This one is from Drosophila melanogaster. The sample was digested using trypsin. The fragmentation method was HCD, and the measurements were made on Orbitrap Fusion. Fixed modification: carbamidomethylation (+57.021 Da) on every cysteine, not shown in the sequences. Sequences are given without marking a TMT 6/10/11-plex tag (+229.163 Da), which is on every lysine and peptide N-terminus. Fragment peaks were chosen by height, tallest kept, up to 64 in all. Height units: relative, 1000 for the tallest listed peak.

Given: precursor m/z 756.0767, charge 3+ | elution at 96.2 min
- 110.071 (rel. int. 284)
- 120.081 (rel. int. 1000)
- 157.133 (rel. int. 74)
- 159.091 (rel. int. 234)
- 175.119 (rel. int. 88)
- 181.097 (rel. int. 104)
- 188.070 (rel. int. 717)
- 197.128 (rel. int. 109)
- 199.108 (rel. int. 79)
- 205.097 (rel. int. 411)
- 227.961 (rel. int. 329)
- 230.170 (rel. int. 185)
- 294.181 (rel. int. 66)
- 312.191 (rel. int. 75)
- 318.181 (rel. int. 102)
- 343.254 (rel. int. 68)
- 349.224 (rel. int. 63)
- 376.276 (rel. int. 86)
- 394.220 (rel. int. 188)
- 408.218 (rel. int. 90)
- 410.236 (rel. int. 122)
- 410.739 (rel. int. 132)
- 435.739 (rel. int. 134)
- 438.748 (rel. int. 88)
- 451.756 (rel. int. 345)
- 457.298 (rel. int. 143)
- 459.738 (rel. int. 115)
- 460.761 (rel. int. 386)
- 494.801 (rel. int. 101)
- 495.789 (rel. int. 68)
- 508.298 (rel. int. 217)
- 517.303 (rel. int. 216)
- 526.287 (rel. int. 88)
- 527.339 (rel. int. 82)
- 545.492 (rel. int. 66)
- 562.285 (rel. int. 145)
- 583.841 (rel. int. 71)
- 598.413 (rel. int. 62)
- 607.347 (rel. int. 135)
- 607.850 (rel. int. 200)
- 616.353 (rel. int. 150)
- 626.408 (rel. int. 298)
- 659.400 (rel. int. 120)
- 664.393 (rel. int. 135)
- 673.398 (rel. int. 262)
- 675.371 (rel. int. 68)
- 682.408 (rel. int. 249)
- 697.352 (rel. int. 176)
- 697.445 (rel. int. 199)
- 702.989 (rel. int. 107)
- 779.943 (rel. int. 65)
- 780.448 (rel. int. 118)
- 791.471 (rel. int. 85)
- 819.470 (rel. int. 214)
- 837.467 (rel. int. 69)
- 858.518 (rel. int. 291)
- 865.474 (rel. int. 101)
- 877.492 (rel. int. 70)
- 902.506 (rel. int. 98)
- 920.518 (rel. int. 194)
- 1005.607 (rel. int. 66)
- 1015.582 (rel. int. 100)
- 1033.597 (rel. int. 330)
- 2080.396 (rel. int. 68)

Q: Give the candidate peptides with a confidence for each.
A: INPQHTIPTLVDDGFAIW (99%)

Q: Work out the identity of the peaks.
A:
110.071 imm H
120.081 imm F
159.091 imm W
181.097 PT-H2O internal
199.108 PT internal
205.097 y1
230.170 cleaved tag
294.181 TIP-H2O internal
312.191 TIP internal
318.181 y2
343.254 b1
410.236 b5²⁺
451.756 b6-H2O²⁺
457.298 b2
460.761 b6²⁺
508.298 b7-H2O²⁺
517.303 b7²⁺
526.287 PTLVD internal
607.347 b9-H2O²⁺
607.850 b9-H2O²⁺ 13C
616.353 b9²⁺
664.393 b4-H2O
682.408 b4
779.943 b12²⁺
780.448 b12²⁺ 13C
791.471 a5
819.470 b5
902.506 b6-H2O
920.518 b6
1005.607 a7
1015.582 b7-H2O
1033.597 b7

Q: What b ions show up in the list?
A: b1, b2, b4, b5, b6, b7, b9 and b12.

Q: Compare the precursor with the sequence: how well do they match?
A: The error is +3.8 ppm relative to the theoretical m/z of 756.0738.